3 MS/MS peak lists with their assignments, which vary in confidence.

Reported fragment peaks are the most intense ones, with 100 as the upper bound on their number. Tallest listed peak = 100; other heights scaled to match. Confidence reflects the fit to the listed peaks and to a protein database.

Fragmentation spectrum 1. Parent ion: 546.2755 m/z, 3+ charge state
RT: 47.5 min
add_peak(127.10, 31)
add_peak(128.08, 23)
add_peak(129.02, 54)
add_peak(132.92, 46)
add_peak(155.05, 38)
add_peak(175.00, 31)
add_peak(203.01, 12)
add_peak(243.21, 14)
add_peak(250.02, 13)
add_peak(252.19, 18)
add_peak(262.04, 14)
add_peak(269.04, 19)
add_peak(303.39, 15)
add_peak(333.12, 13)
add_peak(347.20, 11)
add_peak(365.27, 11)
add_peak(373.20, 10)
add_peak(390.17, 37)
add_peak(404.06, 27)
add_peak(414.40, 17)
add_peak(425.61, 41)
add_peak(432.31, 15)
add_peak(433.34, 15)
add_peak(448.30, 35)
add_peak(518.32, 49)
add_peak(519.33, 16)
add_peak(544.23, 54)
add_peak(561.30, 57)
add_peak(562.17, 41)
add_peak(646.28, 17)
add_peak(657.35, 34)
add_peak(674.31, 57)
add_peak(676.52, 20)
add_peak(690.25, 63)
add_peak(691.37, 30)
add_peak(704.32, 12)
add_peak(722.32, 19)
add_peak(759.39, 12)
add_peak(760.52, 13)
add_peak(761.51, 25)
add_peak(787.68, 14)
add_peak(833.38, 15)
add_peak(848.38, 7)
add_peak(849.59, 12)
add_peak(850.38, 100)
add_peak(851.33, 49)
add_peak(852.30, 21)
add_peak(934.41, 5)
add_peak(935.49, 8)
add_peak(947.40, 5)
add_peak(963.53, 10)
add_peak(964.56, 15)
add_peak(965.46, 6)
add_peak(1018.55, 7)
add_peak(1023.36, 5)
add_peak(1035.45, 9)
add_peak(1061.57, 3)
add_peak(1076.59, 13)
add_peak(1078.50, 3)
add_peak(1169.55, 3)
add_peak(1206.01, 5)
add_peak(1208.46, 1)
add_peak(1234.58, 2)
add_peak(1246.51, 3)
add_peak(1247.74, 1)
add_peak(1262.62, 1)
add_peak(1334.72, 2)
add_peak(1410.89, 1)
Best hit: (+26)-KNYELLC(cam)GDNTRK 85%
Error: +0.5 ppm
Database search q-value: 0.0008
From protein: Serotransferrin (TF, Q29443)
Location: 244-256
Fragment annotation: 127.10 a1, 129.02 y1-H2O, 155.05 b1, 252.19 b2-NH3, 269.04 b2, 303.39 y2, 404.06 y3 or a3, 425.61 y7++, 432.31 b3, 518.32 y4, 519.33 y4 M+1, 544.23 b4-NH3, 561.30 b4, 646.28 a5, 657.35 b5-NH3, 674.31 b5, 690.25 y6, 691.37 y6 M+1, 833.38 y7-NH3, 850.38 y7, 851.33 y7 M+1, 947.40 b7, 963.53 y8, 1076.59 y9, 1334.72 b11

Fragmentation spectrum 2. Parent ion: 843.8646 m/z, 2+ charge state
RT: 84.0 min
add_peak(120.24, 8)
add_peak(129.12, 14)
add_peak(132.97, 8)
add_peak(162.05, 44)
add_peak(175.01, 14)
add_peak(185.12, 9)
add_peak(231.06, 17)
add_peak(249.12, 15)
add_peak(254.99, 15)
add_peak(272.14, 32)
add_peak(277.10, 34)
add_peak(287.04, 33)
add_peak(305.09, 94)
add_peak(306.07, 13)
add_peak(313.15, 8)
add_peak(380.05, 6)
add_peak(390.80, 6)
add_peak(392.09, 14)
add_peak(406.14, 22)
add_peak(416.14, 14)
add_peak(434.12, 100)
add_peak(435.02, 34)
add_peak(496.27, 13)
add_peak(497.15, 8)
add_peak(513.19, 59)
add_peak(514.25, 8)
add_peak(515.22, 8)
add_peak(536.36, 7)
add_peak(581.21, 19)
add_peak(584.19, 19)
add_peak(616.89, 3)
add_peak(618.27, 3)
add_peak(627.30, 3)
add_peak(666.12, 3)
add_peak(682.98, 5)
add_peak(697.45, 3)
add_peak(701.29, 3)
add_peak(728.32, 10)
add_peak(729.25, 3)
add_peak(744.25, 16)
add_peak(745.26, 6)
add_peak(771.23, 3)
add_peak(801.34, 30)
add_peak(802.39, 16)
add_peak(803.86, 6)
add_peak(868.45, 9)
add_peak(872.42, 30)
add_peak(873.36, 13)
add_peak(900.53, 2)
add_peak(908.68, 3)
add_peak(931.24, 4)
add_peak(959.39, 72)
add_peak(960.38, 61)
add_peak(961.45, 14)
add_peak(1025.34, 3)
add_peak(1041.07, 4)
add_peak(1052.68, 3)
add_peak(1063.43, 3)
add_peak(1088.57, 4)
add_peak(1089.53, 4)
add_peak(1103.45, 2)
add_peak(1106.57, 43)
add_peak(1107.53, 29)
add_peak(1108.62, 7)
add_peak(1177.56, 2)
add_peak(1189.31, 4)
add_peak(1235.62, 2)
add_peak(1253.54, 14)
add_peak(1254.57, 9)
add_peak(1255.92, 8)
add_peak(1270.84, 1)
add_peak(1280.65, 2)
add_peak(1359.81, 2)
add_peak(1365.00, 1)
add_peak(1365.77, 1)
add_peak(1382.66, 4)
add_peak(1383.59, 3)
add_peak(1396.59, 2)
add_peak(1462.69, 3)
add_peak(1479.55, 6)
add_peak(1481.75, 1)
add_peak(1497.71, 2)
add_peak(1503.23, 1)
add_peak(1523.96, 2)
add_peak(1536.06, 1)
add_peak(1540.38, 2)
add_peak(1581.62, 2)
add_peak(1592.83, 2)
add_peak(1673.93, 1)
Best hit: (ac)-FDEFFSAGC(cam)APGSPR 90%
Molecular formula: C75H103N19O24S
Error: +0.1 ppm
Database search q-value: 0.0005
From protein: Serotransferrin (TF, Q29443)
Location: 499-513
Fragment annotation: 120.24 immonium F, 162.05 a1, 175.01 y1, 272.14 y2, 277.10 a2, 287.04 b2-H2O, 305.09 b2, 406.14 a3, 416.14 y4 or b3-H2O, 434.12 b3, 435.02 b3 M+1, 496.27 y5-NH3, 513.19 y5, 514.25 y5 M+1, 581.21 b4, 584.19 y6, 618.27 y12-H2O++, 627.30 y12++, 728.32 b5, 729.25 b5 M+1, 744.25 y7, 745.26 y7 M+1, 801.34 y8, 802.39 y8 M+1, 868.45 b7-H2O, 872.42 y9, 873.36 y9 M+1, 959.39 y10, 1088.57 y11-H2O, 1089.53 y11-NH3, 1103.45 b9, 1106.57 y11, 1107.53 y11 M+1, 1235.62 y12-H2O, 1253.54 y12, 1254.57 y12 M+1, 1382.66 y13, 1383.59 y13 M+1, 1479.55 y14-H2O

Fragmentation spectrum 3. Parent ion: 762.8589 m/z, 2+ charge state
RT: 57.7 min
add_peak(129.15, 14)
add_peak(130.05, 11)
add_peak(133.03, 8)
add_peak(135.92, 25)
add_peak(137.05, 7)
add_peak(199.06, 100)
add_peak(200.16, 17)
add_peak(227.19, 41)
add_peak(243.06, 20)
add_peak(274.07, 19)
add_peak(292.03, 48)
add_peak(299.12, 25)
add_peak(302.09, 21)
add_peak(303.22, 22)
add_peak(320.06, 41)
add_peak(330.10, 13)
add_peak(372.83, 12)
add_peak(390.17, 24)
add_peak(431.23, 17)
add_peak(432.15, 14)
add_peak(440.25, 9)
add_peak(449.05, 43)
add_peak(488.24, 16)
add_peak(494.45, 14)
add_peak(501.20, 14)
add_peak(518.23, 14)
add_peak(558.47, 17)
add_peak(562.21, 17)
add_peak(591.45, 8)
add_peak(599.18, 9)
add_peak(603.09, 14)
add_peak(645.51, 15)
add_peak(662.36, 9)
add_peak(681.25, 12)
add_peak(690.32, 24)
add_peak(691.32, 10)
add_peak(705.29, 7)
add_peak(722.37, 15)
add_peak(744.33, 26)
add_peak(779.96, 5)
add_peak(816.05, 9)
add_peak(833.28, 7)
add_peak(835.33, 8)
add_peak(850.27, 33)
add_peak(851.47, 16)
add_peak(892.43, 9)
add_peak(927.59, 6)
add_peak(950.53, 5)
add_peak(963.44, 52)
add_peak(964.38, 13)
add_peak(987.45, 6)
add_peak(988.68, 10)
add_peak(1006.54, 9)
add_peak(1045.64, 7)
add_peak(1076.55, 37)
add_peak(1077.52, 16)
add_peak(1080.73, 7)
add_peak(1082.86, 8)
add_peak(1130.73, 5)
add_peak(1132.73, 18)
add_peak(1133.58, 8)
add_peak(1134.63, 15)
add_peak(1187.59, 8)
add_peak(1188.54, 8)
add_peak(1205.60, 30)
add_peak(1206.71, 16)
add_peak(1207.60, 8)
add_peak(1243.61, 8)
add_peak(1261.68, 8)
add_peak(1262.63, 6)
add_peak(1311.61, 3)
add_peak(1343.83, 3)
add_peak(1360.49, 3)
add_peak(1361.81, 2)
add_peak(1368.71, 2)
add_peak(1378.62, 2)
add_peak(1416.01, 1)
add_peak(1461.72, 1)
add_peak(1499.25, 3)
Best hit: (ac)-NYELLC(cam)GDNTRK 75%
Fragment annotation: 129.15 y1-H2O or a1, 135.92 immonium Y, 292.03 a2, 302.09 b2-H2O, 303.22 y2, 320.06 b2, 431.23 b3-H2O, 449.05 b3, 501.20 y4-NH3, 518.23 y4, 562.21 b4, 690.32 y6, 691.32 y6 M+1, 833.28 y7-NH3, 835.33 b6, 850.27 y7, 892.43 b7, 963.44 y8, 964.38 y8 M+1, 1076.55 y9, 1077.52 y9 M+1, 1187.59 y10-H2O, 1188.54 y10-NH3, 1205.60 y10, 1206.71 y10 M+1, 1360.49 b11-H2O, 1368.71 y11, 1378.62 b11

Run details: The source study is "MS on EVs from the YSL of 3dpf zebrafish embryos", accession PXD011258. Sample species: Danio rerio. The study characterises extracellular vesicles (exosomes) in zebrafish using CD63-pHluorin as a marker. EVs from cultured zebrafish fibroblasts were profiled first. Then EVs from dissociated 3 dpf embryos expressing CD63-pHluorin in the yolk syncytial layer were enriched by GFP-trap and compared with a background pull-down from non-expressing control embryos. The digestion used trypsin. Run on LTQ Orbitrap, fragmented with HCD. The fragment scans are low resolution (about ±0.5 m/z).